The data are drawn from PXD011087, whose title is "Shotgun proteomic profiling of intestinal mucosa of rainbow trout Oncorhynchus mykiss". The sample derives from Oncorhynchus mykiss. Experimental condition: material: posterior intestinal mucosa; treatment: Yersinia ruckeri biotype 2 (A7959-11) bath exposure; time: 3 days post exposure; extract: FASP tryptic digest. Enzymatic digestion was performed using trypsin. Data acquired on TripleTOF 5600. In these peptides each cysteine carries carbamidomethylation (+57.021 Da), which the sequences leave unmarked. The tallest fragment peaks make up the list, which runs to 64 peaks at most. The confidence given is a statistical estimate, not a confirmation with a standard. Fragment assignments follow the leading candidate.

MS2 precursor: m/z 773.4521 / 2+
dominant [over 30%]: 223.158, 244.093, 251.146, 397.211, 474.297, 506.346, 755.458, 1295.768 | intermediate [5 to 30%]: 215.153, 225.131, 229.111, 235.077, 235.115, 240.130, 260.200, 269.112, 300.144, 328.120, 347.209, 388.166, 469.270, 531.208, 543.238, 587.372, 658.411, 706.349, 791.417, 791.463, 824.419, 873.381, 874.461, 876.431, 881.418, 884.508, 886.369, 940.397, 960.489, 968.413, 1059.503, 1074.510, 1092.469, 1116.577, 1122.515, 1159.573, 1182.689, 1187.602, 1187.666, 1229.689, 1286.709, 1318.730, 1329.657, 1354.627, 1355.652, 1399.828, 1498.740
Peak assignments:
260.200: y2 +LK
474.297: y4 +DV
587.372: y5 +L
658.411: y6 +A
755.458: y7 +P
884.508: y8 +E
1182.689: y11 +GLQ
1295.768: y12 +L
251.146: b2 +HI
1286.709: b12
223.158: a2
Match: HILGLQEPALDVLK
Reliability: confident, 99%
PTMs: none
Calculated monoisotopic mass: 1544.8926 Da
Matched intensity: 38%
Bonds covered: 8 of 13
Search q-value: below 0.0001
Precursor neutral mass: 1544.890 Da
Residues whose order the peaks leave open: H1-I2, G4-Q6, D11-V12, L13-K14